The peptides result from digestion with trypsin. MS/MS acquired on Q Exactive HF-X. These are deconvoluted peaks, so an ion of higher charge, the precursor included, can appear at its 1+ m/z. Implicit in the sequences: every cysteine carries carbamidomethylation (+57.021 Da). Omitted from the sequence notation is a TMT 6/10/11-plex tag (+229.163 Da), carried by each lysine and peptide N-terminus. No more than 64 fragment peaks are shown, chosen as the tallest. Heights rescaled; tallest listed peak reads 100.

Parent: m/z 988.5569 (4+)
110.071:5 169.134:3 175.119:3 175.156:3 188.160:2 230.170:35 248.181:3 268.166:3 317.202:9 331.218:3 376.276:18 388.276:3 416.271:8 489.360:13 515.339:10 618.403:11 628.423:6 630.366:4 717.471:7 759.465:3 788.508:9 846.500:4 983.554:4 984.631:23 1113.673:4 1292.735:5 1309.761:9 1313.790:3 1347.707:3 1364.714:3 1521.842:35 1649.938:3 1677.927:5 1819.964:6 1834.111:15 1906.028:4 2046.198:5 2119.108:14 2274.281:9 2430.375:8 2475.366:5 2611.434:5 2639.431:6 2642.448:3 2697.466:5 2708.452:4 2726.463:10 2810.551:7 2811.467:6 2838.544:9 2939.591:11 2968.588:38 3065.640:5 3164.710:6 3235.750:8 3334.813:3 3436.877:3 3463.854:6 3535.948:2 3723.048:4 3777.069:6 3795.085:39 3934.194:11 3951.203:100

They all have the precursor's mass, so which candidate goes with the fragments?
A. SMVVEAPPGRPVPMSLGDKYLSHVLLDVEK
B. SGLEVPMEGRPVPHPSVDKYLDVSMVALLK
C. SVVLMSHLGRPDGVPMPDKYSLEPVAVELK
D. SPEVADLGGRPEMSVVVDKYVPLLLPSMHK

C (SVVLMSHLGRPDGVPMPDKYSLEPVAVELK).

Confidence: confident, 99%
Assigned peaks:
prec: 3951.203
b(12): 1521.842
cleaved tag: 230.170
y(7): 984.631
y(1): 376.276
y(12): 1834.111
y(2): 489.360
y(3): 618.403
b(3): 515.339
b(10): 1309.761
y(16): 2274.281
b(22): 2838.544
y(5): 788.508
b(1): 317.202
b(2): 416.271
y(18): 2430.375
y(4): 717.471
a(22): 2810.551
b(4): 628.423
b(19): 2475.366
b(10)-NH3: 1292.735
y(14): 2046.198
b(14): 1677.927
imm H: 110.071
y(8): 1113.673
b(16): 1906.028
b(21)-NH3: 2708.452
b(7): 983.554
b(6): 846.500
b(5): 759.465
PVA internal: 268.166
y(20): 2642.448
a(2): 388.276
y(27): 3436.877
a(14): 1649.938
y(10): 1313.790
y(28): 3535.948